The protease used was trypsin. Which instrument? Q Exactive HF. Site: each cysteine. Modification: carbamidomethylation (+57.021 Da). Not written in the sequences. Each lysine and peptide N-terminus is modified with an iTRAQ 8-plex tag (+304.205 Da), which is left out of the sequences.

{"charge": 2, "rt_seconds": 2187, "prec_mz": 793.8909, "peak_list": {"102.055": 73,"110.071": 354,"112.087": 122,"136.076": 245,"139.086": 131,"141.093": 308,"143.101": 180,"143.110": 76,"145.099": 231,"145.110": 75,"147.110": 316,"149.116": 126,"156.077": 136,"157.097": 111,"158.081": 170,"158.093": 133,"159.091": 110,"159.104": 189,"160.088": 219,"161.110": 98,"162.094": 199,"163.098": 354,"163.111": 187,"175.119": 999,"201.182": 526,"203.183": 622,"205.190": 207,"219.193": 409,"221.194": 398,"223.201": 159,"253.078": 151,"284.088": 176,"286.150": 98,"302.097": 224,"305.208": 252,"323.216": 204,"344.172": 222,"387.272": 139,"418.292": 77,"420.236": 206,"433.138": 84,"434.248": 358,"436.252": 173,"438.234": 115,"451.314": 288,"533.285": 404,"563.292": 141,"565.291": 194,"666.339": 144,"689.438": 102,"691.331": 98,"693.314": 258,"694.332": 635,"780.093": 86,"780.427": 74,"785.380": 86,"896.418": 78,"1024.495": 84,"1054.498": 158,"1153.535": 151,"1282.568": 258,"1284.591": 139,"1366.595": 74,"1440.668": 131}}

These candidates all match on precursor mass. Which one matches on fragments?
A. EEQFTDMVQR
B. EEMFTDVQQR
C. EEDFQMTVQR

Option A, EEQFTDMVQR. Matched b and y ions stand at 9 for A, 7 for B and 6 for C.

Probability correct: 99%
Peaks accounted for:
175.119: y1+
533.285: y4+
896.418: y7+
1024.495: y8+
1153.535: y9+
434.248: b1+
563.292: b2+
1054.498: b6+
1284.591: b8+
158.093: y1-NH3+
286.150: y2-NH3+
785.380: precursor-NH3++
102.055: immonium E
112.087: immonium R-NH3